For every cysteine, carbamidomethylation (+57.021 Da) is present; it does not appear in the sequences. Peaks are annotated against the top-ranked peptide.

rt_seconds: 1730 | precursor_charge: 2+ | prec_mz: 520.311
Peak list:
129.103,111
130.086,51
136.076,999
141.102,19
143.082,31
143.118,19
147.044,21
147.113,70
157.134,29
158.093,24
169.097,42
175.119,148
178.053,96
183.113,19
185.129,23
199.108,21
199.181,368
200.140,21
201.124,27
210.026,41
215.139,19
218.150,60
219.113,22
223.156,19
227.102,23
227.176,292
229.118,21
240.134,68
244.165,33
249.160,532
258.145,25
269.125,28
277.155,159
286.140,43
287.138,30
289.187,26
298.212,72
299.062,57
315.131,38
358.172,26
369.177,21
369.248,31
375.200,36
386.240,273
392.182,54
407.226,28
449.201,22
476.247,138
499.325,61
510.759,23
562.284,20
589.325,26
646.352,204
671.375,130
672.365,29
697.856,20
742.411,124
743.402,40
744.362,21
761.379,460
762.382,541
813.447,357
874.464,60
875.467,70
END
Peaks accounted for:
mz,ion
147.113,y1
742.411,y7
813.447,y8
407.226,y8^2+
227.176,b2
298.212,b3
129.103,y1-18
130.086,y1-17
199.181,a2
269.125,internal-NPG
286.140,internal-AVD
Best match: IIAVDINPGK, probability 0.80
Further peaks fit a co-eluting peptide: YLDGLTAER, 2+, precursor 519.27. Ions: y1 175.119, b2 277.155, y3 375.200, b3 392.182, b4 449.201, y4 476.247, b5 562.284, y6 646.352, y7 761.379, y8 874.464

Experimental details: Digested with trypsin. Fragmentation by HCD; spectra measured on Q Exactive Plus.